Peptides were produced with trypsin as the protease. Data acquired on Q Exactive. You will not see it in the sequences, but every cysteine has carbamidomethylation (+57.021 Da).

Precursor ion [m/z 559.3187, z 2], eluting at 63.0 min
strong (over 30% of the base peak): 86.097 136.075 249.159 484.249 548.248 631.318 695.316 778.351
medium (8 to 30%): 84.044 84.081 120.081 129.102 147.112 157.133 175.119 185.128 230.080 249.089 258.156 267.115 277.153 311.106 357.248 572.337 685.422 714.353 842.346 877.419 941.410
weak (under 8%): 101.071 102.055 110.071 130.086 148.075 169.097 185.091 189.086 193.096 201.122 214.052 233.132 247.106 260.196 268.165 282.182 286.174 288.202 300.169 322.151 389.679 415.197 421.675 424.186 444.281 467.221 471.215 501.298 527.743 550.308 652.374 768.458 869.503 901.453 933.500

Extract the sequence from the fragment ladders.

Since the precursor at m/z 559.3187 has charge 2+, its neutral mass is 1116.623 Da.

y series, read from the C-terminus, starting from water plus a proton (19.018):
y1 147.112: +128.094 = K
y2 260.196: +113.084 = L/I
y3 357.248: +97.052 = P
y4 444.281: +87.033 = S
y5 501.298: +57.017 = G
y6 572.337: +71.039 = A
y7 685.422: +113.085 = L/I
y9 933.500: +248.078 = a gap that fits M(+15.99) + T (order open)
The gap from the last y ion to the whole peptide (MH+) is 184.13, which corresponds to a gap that fits A + L/I (order open)

Beginning at a proton (1.007), read the b ions from the N-terminus:
b2 185.128: +184.121 = a gap that fits A + L/I (order open)
b3 286.174: +101.046 = T

Joining the ladders at b 286.174 and y 685.422: 147.04 = M(+15.99)

Result: <gap 184.121>TM[Oxidation]LAGSPLK, incomplete where a mass is shown. Mass does not tell L from I, so L stands for either.

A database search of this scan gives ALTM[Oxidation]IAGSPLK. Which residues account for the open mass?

184.121: AL, 184.121 by calculation
Its calculated mass is 1116.621 Da, and the precursor gives 1116.623.

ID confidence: very strong, 99%
What each peak is: 84.081 = K-NH3 immonium, 86.097 = L/I immonium, 129.102 = y1-H2O, 130.086 = y1-NH3, 147.112 = y1, 157.133 = a2, 185.128 = b2, 260.196 = y2, 268.165 = b3-H2O, 286.174 = b3, 357.248 = y3, 415.197 = b4-H2O, 444.281 = y4, 501.298 = y5, 550.308 = parent-H2O++, 572.337 = y6, 685.422 = y7, 768.458 = y8-CH4SO, 869.503 = y9-CH4SO, 933.500 = y9